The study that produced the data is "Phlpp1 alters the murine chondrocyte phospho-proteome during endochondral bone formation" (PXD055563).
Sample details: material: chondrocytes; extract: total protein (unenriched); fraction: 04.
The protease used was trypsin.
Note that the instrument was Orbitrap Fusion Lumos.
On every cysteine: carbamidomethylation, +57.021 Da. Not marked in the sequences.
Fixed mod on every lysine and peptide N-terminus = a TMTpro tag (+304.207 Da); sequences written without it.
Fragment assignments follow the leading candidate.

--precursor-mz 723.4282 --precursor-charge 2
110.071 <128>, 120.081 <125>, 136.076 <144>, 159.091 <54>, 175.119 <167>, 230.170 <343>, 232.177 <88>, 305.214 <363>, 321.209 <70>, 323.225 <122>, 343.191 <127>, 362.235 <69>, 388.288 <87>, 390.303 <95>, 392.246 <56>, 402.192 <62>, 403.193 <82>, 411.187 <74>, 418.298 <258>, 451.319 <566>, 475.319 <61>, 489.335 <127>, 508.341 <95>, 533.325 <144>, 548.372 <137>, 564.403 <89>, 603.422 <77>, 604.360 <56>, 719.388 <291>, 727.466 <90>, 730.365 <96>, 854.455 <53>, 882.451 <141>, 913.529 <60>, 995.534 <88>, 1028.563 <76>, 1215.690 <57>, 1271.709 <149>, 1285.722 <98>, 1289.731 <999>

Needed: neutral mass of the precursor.
That works out to 1444.842 Da: (m/z − 1.00728) × 2.

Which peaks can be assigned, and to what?
y1 +K 451.319
y2 +I 564.403
y3 +Y 727.466
y5 +AD 913.529
y6 +D 1028.563
b1 +L 418.298
b2 +D 533.325
b3 +A 604.360
b4 +D 719.388
b5 +Y 882.451
b6 +I 995.534
a1 390.303
a5 854.455
immonium Y 136.076
tag ion 305.214

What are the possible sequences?
1. LDADYIK	99%

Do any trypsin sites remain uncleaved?
No missed sites.

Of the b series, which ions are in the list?
b1, b2, b3, b4, b5 and b6.

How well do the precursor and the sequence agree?
The m/z calculates to 723.4284, so the error is -0.3 ppm.